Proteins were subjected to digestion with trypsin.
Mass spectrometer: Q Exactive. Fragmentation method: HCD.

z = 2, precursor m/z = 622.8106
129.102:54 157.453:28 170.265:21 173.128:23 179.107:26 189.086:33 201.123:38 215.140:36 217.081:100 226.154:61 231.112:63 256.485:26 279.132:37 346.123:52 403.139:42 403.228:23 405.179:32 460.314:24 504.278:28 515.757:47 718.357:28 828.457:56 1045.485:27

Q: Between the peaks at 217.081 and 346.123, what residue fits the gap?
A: Subtraction gives 129.042, which matches the residue mass of glutamate (E) (129.043).

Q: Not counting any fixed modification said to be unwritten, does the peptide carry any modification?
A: No modification to report.

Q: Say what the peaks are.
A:
- 189.086: a2
- 217.081: b2
- 279.132: y2
- 346.123: b3
- 504.278: y4
- 828.457: y7

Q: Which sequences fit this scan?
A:
1. SEEAPVQPKPY (prob. 99%)

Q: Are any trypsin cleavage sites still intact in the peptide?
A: No site was missed.

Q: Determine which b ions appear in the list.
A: b2 and b3.

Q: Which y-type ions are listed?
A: y2, y4 and y7.

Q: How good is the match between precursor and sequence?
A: That is an error of -1.5 ppm, since the calculated m/z is 622.8115.